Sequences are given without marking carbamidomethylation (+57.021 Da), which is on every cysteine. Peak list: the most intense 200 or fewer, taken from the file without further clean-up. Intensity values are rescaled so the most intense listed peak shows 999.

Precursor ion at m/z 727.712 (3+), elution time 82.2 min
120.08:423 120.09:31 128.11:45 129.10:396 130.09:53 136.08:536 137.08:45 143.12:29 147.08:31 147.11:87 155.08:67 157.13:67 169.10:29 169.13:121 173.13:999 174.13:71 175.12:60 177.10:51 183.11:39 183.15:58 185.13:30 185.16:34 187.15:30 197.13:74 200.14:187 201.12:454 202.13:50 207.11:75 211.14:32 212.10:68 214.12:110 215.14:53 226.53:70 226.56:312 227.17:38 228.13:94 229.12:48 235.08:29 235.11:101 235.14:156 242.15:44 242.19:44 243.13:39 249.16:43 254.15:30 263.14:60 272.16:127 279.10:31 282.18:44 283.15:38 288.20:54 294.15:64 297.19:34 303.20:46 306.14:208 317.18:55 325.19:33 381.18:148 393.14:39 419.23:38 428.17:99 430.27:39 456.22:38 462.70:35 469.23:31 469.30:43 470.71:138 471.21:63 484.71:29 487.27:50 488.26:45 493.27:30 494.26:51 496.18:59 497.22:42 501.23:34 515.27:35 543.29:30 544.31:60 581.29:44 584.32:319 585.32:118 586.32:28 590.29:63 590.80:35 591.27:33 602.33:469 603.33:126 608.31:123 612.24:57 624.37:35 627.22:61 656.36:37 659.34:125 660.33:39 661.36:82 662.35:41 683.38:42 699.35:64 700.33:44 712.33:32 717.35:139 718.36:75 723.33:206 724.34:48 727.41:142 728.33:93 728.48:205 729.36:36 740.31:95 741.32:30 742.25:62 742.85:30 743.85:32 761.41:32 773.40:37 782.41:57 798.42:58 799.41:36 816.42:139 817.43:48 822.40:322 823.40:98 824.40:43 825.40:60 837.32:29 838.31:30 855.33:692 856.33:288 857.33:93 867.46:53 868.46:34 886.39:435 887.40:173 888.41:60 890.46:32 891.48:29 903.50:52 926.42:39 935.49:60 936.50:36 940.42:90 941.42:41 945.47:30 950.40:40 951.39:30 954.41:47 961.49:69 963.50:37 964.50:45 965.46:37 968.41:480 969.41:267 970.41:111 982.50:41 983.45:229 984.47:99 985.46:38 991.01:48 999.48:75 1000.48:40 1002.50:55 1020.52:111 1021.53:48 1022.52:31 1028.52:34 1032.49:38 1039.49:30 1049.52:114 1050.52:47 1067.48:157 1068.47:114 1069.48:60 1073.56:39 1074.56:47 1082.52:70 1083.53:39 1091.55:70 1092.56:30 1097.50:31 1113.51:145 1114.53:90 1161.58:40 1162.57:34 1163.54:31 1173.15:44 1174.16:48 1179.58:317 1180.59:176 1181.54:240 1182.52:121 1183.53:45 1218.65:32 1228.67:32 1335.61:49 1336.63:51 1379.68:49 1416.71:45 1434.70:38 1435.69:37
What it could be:
1) QLTISVSSSVPVGTYNMEIR | very likely
Mods: none
Theoretical neutral mass: 2180.1147 Da
Matched intensity: 12%
Protein: WD40-like repeat protein (Ferpe_0712, H9UBE2)
Observed mass: 2180.114 Da
Order not shown by the fragments: Q1-L2, T3-V10, Y15-E18
Labelled peaks: 136.08 [imm. Y]; 137.08 [imm. Y 13C]; 175.12 [y1]; 242.15 [b2]; 288.20 [y2]; 325.19 [b3-H2O]; 581.29 [y10-H2O++]; 590.29 [y10++]; 590.80 [y10++ 13C]; 624.37 [b6-H2O]; 798.42 [b8-H2O]; 799.41 [b8-NH3]; 825.40 [y6]; 926.42 [y7]; 961.49 [y18-H2O++]; 965.46 [y8-H2O]; 983.45 [y8]; 1082.52 [y9]; 1083.53 [y9 13C]; 1161.58 [y10-H2O]; 1179.58 [y10]; 1180.59 [y10 13C]; 1434.70 [y13-H2O]; 1435.69 [y13-NH3]

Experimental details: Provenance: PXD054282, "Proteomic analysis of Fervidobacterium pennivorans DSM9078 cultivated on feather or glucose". Species sampled: Fervidobacterium pennivorans DSM 9078. The study asks which enzymes the thermophilic anaerobe Fervidobacterium pennivorans DSM 9078 uses to degrade chicken feather keratin. Cells were grown with feather or glucose as the sole carbon source, and both the cellular proteome and the exoproteome were analysed by label-free shotgun proteomics. The enzyme used for digestion was trypsin. The mass spectrometer used for acquisition was Orbitrap Exploris 480.